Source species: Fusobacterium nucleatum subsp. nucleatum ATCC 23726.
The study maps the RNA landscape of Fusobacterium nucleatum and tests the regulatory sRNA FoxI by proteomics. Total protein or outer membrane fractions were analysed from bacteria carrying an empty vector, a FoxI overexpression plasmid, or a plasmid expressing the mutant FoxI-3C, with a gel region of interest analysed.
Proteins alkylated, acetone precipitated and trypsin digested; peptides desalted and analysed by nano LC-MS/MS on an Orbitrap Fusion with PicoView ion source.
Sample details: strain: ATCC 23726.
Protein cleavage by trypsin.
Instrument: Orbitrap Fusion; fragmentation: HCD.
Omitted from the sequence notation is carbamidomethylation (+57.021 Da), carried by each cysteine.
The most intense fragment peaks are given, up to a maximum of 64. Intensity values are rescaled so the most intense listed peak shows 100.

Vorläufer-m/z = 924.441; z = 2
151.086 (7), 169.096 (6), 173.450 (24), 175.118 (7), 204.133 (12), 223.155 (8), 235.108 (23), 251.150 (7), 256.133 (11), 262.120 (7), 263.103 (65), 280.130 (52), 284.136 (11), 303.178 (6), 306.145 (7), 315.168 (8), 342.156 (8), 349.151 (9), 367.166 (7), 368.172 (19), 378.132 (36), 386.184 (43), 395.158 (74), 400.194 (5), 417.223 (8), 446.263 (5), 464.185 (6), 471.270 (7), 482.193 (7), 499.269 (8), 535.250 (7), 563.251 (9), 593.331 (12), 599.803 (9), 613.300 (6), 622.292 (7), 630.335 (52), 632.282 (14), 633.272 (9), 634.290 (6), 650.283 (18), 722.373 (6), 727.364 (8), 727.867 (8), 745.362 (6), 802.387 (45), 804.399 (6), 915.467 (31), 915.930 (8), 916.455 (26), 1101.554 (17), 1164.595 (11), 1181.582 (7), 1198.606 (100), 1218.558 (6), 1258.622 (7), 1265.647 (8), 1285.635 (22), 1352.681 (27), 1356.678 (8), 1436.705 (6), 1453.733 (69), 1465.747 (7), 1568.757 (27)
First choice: KEDPASPWLGDNVNAGR plus a sodium ion in place of a proton (+21.982 Da), site not determined, probable
Neutral mass: 1846.867 Da
Labelled peaks:
- 175.118: y1
- 256.133: int PAS
- 262.120: b2-H2O
- 263.103: b2-NH3
- 280.130: b2
- 303.178: y3
- 367.166: a3
- 378.132: b3-NH3
- 395.158: b3
- 400.194: y4-NH3
- 417.223: y4
- 499.269: y5-NH3
- 535.250: a5
- 563.251: b5
- 599.803: y11^2+
- 613.300: y6-NH3
- 630.335: y6
- 650.283: b6
- 727.364: y14^2+
- 727.867: y14^2+ isotope
- 745.362: y7
- 802.387: y8
- 915.467: y9
- 915.930: parent-NH3^2+
- 1101.554: y10
- 1181.582: y11-NH3
- 1198.606: y11
- 1218.558: b11
- 1285.635: y12
- 1356.678: y13
- 1436.705: y14-NH3
- 1453.733: y14
- 1568.757: y15